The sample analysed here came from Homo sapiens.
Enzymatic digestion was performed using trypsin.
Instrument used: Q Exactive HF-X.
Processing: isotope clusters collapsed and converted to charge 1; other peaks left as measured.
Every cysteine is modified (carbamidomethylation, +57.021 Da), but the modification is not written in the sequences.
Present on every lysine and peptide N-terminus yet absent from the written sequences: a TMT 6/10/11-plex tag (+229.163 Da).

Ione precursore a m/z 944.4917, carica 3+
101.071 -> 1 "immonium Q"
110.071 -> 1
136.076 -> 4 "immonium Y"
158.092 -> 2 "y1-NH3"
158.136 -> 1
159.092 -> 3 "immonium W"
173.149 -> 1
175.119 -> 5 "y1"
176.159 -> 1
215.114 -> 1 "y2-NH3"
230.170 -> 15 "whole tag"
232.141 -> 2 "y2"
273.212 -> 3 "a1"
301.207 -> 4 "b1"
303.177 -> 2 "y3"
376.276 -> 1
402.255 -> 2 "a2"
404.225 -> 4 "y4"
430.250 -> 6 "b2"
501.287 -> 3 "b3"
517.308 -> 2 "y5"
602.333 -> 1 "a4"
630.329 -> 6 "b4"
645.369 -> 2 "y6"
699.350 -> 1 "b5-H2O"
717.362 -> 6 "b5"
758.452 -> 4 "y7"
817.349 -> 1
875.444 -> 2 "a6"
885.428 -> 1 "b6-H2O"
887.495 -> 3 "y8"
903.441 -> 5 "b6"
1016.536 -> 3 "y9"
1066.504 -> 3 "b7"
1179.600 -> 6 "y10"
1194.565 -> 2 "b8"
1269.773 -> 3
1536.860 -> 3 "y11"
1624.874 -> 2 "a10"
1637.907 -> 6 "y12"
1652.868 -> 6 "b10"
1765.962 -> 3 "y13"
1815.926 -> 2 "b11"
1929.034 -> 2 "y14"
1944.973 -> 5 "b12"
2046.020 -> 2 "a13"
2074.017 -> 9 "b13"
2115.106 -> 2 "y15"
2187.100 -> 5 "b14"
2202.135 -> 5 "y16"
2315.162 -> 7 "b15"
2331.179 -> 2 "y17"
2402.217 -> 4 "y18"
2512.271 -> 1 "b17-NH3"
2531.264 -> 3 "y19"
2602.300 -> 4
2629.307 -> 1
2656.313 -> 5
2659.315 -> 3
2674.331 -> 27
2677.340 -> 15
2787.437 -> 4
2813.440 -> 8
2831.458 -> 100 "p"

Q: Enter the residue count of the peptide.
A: The peptide is 20 residues long.

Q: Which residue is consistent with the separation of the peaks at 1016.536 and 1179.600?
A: The two peaks differ by 163.064; this matches tyrosine (Y), residue mass 163.063.

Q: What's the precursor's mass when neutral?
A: The value is 2830.453 Da, the product of (m/z − 1.00728) and 3.

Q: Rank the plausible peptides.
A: AEAESWYQTKYEELQITAGR - 0.99

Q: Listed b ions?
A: b1, b2, b3, b4, b5, b6, b7, b8, b10, b11, b12, b13, b14 and b15.

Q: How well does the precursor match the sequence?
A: The m/z should be 944.4920 in theory, so the error is -0.4 ppm.

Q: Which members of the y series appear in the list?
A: y1, y2, y3, y4, y5, y6, y7, y8, y9, y10, y11, y12, y13, y14, y15, y16, y17, y18 and y19.

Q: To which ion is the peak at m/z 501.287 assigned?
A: The ion at m/z 501.287 is b3, corresponding to the first 3 residues (AEA), charge 1+.